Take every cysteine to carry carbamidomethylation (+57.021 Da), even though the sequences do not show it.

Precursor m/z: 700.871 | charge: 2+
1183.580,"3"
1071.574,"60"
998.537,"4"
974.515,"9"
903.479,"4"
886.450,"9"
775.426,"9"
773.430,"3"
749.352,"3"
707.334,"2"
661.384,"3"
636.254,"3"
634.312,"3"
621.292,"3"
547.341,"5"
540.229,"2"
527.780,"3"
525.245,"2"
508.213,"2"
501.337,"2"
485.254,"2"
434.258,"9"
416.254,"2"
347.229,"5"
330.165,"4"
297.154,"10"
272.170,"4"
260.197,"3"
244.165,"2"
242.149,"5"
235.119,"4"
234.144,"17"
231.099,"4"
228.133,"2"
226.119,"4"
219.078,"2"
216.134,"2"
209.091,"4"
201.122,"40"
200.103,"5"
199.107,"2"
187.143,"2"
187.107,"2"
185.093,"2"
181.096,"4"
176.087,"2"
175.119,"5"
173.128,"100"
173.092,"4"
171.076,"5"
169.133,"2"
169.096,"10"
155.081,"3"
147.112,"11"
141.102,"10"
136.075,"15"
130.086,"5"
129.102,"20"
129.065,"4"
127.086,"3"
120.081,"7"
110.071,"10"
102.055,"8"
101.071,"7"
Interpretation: SIEPAQNNLSLSK 0.99
Modified residues: none
Formula: C59H101N17O22
Backbone bonds with an ion: 11 of 12
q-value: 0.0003
Peaks accounted for: 173.13: a2+, 1071.57: y10+, 201.12: b2+, 129.10: y1-H2O+, 234.14: y2+, 147.11: y1+, 141.10: PA-CO internal, 297.15: PAQ internal, 169.10: PA internal, 886.45: y8-NH3+, 434.26: y4+, 775.43: y7+, 974.52: y9+, 102.06: immonium E, 101.07: immonium Q, 130.09: y1-NH3+, 200.10: AQ internal, 547.34: y5+, 347.23: y3+, 903.48: y8+, 330.17: b3+, 527.78: y10-NH3++, 1183.58: y11-NH3+, 661.38: y6+, 228.13: NL internal, 216.13: y2-H2O+

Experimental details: The proteins had been digested by trypsin. Instrument = Q Exactive. Fragment peaks have been charge-reduced to 1+ wherever their charge could be determined.